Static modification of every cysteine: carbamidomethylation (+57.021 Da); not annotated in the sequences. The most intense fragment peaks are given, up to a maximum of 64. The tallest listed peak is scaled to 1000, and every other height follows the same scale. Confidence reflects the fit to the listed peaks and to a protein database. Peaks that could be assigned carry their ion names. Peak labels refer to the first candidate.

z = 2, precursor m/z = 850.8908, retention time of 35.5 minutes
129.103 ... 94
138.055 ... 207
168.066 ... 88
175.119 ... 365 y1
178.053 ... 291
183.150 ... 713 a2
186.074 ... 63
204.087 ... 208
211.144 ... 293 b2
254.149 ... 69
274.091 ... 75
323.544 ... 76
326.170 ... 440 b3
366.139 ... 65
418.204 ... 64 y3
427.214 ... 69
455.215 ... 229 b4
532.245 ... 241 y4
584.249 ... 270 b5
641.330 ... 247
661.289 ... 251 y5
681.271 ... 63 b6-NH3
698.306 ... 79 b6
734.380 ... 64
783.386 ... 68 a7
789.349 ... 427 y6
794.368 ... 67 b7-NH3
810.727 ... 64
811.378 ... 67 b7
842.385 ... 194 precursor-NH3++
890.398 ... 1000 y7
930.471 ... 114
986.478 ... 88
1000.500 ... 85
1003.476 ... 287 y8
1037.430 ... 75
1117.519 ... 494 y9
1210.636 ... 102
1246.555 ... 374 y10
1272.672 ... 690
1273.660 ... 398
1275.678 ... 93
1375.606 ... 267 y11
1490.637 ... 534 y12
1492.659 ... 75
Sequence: PLDEENLTQENQDR (confidence 99%)
Modifications: none
Molecular formula: C68H109N21O30
Calculated mass: 1699.7649 Da
Precursor error: +1.2 ppm
Matched intensity: 67%
Backbone bonds with an ion: 11 of 13
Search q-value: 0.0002
Taxon: Homo sapiens
Measured neutral mass: 1699.767 Da
Cleavage: one end was not made by the enzyme
Stretches of unproven order: P1-L2, Q12-D13

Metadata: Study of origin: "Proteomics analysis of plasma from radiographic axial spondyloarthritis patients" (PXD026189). The origin of the sample is Homo sapiens. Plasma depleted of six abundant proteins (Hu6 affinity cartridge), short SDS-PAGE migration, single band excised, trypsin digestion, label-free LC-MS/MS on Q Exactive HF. Conditions of this sample: material: depleted plasma; treatment: adalimumab; clinical group: axial spondyloarthritis, non-responder. Protein digestion was performed with trypsin. Mass spectrometer: Q Exactive HF.